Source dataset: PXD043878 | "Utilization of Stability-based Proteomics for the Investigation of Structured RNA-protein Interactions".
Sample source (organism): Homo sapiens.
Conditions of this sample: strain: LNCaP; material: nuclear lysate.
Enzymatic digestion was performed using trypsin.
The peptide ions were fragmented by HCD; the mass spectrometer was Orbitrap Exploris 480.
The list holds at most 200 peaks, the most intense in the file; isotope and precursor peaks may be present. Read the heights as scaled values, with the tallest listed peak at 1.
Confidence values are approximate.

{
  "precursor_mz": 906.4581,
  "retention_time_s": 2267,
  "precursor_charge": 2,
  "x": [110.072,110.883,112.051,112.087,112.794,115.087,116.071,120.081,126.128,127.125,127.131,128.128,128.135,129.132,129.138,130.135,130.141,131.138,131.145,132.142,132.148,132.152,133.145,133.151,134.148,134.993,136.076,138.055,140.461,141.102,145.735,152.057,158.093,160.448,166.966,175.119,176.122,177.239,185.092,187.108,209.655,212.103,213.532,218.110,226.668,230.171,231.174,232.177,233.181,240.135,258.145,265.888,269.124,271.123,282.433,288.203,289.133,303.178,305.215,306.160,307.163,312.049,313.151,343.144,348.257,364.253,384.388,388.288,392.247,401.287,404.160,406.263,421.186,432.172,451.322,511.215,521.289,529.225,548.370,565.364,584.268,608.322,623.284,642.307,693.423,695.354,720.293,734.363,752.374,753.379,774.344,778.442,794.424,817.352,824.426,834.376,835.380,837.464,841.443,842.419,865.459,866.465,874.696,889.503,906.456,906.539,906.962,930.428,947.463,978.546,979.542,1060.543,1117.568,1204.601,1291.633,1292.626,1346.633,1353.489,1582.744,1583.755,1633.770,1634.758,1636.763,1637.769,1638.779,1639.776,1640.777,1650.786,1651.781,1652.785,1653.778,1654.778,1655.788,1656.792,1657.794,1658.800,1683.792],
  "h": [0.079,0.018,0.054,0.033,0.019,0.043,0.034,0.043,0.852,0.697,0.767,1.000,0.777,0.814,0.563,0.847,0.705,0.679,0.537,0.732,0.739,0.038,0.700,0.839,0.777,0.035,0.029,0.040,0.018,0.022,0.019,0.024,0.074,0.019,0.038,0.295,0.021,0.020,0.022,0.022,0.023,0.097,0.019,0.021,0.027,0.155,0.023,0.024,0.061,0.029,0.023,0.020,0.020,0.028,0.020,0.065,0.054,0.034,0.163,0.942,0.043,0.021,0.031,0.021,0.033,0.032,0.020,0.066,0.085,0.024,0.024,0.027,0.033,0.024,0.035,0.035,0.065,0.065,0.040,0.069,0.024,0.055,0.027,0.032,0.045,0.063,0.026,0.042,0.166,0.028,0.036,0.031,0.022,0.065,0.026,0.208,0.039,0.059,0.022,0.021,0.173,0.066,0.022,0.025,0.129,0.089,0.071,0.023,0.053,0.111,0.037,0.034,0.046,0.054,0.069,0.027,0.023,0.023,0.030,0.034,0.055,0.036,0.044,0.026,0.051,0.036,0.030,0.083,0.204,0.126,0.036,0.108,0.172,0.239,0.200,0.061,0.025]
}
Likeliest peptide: [TMTpro]-SESSGILPNTTDMR
Estimated confidence: 99%
Also possible: none in contention
PTMs: a TMTpro tag on the N-terminus
Chemical formula: C68[13C]7H127N19[15N]2O28S
Intensity explained: 82%
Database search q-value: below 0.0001
Taxon: Homo sapiens
Neutral mass: 1810.902 Da
Residues the ladder does not order: P8-N9
Assignments:
128.13 → tag reporter
306.16 → y2
126.13 → tag reporter
130.14 → tag reporter
133.15 → tag reporter
129.13 → tag reporter
134.15 → tag reporter
128.14 → tag reporter
127.13 → tag reporter
132.15 → tag reporter
132.14 → tag reporter
130.14 → tag reporter
133.15 → tag reporter
127.13 → tag reporter
131.14 → tag reporter
129.14 → tag reporter
131.15 → tag reporter
175.12 → y1
834.38 → y7
865.46 → b6
752.37 → b5
305.22 → cleaved tag
906.46 → prec++
978.55 → b7
212.10 → internal PN
392.25 → b1
158.09 → y1-NH3
906.96 → prec++ isotope
1291.63 → y12
866.47 → b6 isotope
521.29 → b2
529.23 → internal PNTTD
817.35 → y7-NH3
695.35 → b4
837.46 → a6
608.32 → b3
1204.60 → y11
289.13 → y2-NH3
947.46 → y8
1117.57 → y10
307.16 → y2 isotope
734.36 → b5-H2O
835.38 → y7 isotope
132.15 → tag reporter
979.54 → b7 isotope
1060.54 → y9
421.19 → y3
112.09 → imm(R-NH3)
364.25 → a1
313.15 → internal PNT
240.14 → internal SGI-H2O
753.38 → b5 isotope
1292.63 → y12 isotope
623.28 → y5
720.29 → y6-NH3
432.17 → internal NTTD
404.16 → y3-NH3
930.43 → y8-NH3
258.15 → internal SGI
176.12 → y1 isotope